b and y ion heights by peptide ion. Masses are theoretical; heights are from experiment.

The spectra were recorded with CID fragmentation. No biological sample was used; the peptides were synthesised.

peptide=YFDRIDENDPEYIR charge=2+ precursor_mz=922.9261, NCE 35
451.266 6 y3
582.267 2 b4
677.362 100 y5
710.347 9 y11++
767.860 1 y12++
810.378 12 b6
906.432 5 y7
939.421 3 b7
1035.474 9 y8
1150.501 2 y9
1168.491 89 b9
1263.585 2 y10
1394.586 2 b11
1670.733 1 b13

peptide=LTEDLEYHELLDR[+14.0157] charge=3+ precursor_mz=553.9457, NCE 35
189.135 3 y1
215.139 16 b2
304.162 2 y2
398.719 4 y6++
417.246 8 y3
459.209 6 b4
480.251 19 y7++
501.232 7 b8++
530.330 11 y4
544.772 16 y8++
565.754 3 b9++
572.293 5 b5
601.314 21 y9++
622.296 3 b10++
658.828 24 y10++
659.372 33 y5
701.335 3 b6
723.349 100 y11++
736.351 2 b12++
773.873 74 y12++
796.431 2 y6
959.495 1 y7

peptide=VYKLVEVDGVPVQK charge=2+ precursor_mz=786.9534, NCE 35
275.171 3 y2
374.240 2 y3
391.234 4 b3
471.293 100 y4
504.318 27 b4
535.298 1 y10++
551.811 2 b10++
570.361 8 y5
591.840 2 y11++
600.337 2 b11++
603.386 22 b5
627.382 38 y6
649.871 1 b12++
655.888 22 y12++
713.901 4 b13++
732.429 18 b6
737.419 11 y13++
742.409 33 y7
831.497 21 b7
841.478 32 y8
946.524 27 b8
970.520 46 y9
1003.546 6 b9
1069.589 47 y10
1102.614 84 b10
1182.673 29 y11
1199.667 2 b11
1298.735 7 b12
1310.768 3 y12
1426.794 8 b13

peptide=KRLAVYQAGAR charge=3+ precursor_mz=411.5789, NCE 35
175.119 6 y1
187.611 2 y4++
235.166 4 b4++
246.156 2 y2
251.640 3 y5++
284.700 7 b5++
285.203 5 b2
303.178 47 y3
333.172 11 y6++
366.232 21 b6++
374.215 100 y4
398.287 4 b3
430.261 17 b7++
465.780 15 b8++
469.325 7 b4
494.290 2 b9++
502.273 42 y5
529.809 3 b10++
552.817 12 y10++
568.393 27 b5
665.337 11 y6
731.456 8 b6

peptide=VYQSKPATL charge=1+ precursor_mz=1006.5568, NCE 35
391.198 47 b3
401.239 24 y4
478.230 98 b4
529.334 19 y5
606.325 100 b5
616.366 27 y6
703.377 8 b6
744.425 15 y7
774.414 26 b7
875.462 80 b8

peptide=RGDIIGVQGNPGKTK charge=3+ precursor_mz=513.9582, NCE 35
217.142 1 y4++
248.160 10 y2
278.166 3 b5++
306.677 8 b6++
322.690 42 y6++
329.157 3 b3
351.201 43 y7++
356.211 32 b7++
376.255 1 y3
415.230 23 y8++
420.240 6 b8++
433.277 6 y4
442.241 17 b4
448.751 67 b9++
464.764 17 y9++
493.275 15 y10++
505.773 17 b10++
530.330 2 y5
549.817 5 y11++
554.299 2 b11++
555.325 33 b5
606.359 4 y12++
612.346 100 b6
644.373 65 y6
646.857 46 b13++
663.872 2 y13++
692.383 2 y14++
697.381 12 b14++
701.394 94 y7
711.415 54 b7
829.453 19 y8
839.473 20 b8
896.495 12 b9
985.543 2 y10

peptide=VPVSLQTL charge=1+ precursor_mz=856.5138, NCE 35
296.197 5 b3
361.208 9 y3
383.229 10 b4
474.292 2 y4
496.313 39 b5
561.324 16 y5
624.372 100 b6
660.393 1 y6
725.419 55 b7
757.445 16 y7

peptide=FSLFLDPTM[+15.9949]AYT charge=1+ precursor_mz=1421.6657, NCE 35
699.302 35 y6
814.329 16 y7
921.472 6 b8
927.413 8 y8
1068.507 16 b9
1074.481 15 y9
1139.544 29 b10
1187.565 8 y10
1274.597 4 y11
1302.608 100 b11

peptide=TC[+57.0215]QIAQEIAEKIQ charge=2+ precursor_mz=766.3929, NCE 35
260.160 2 y2
262.086 2 b2
388.255 7 y3
390.144 5 b3
503.228 8 b4
517.298 5 y4
571.824 17 y10++
574.265 5 b5
588.335 11 y5
635.854 2 y11++
636.816 51 b11++
693.358 100 b12++
701.419 24 y6
702.324 16 b6
715.869 11 y12++
830.462 3 y7
831.367 10 b7
944.451 25 b8
958.520 4 y8
1015.488 14 b9
1029.557 7 y9
1142.642 3 y10
1144.530 41 b10
1270.700 3 y11
1272.625 13 b11
1385.709 7 b12

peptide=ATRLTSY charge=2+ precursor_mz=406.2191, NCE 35
173.092 5 b2
182.081 77 y1
269.113 67 y2
315.682 5 b6++
329.193 10 b3
370.161 7 y3
370.701 3 y6++
442.277 15 b4
483.245 7 y4
543.325 77 b5
630.357 100 b6
639.346 16 y5
740.394 2 y6

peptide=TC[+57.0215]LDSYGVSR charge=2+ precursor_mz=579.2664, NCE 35
175.119 1 y1
262.151 42 y2
361.219 5 y3
375.170 15 b3
418.241 23 y4
490.197 12 b4
528.743 9 y9++
668.336 21 y6
740.292 6 b6
783.363 50 y7
797.313 2 b7
896.447 100 y8
983.414 1 b9

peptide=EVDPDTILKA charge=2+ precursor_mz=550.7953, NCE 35
218.150 53 y2
229.118 14 b2
273.186 2 y5++
331.234 45 y3
344.145 4 b3
379.226 100 y7++
436.740 33 y8++
444.318 49 y4
486.274 14 y9++
506.271 69 b9++
660.393 8 y6
757.445 39 y7
872.472 25 y8
883.441 12 b8
1011.536 2 b9

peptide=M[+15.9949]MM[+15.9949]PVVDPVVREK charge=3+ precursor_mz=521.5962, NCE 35
279.083 14 b2
364.227 100 y6++
421.740 13 y7++
426.119 21 b3
432.257 3 y3
471.274 6 y8++
531.325 14 y4
569.335 83 y10++
622.240 10 b5
630.393 6 y5
642.853 80 y11++
644.317 11 b11++
708.838 14 b12++
721.308 7 b6
727.446 24 y6
836.335 23 b7
842.473 6 y7
941.541 3 y8

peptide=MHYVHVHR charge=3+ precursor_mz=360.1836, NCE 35
156.593 1 y2++
175.119 34 y1
206.127 7 y3++
269.107 26 b2
274.656 13 y4++
312.178 15 y2
324.190 6 y5++
334.652 15 b5++
384.187 4 b6++
405.722 70 y6++
411.246 15 y3
432.170 5 b3
452.716 29 b7++
474.252 100 y7++
548.305 4 y4
647.374 3 y5
668.297 4 b5
767.366 2 b6